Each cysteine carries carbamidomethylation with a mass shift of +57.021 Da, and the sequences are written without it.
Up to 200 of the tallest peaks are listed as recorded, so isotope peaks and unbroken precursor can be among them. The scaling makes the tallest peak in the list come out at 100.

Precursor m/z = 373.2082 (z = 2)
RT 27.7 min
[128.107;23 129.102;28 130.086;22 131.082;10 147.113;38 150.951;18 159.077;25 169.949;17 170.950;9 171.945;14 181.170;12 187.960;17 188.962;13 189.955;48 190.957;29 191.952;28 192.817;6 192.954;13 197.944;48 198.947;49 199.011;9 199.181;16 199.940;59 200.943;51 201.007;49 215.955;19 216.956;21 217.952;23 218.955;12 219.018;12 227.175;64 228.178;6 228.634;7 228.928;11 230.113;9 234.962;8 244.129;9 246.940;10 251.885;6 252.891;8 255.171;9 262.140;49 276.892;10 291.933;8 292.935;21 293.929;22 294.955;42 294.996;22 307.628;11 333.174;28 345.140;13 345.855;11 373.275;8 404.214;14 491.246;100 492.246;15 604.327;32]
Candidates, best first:
1. (ac)-VLSAADK	high
Intensity explained: 34%; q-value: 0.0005; Protein: Hemoglobin subunit alpha (HBA, P01966); Location: 2-8; Protein's organism: Bos taurus; Precursor neutral mass: 744.402 Da
Peak assignments: 491.246 y5 | 227.175 a2 | 262.140 y2 | 147.113 y1 | 604.327 y6 | 333.174 y3 | 129.102 y1-H2O | 130.086 y1-NH3 | 492.246 y5 isotope | 404.214 y4 | 345.140 int(SAAD) | 230.113 int(SAA) | 244.129 y2-H2O | 255.171 b2 | 228.178 a2 isotope

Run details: In terms of species, the sample is from Homo sapiens. Protein digestion was performed with trypsin. Acquisition: HCD on Orbitrap Eclipse.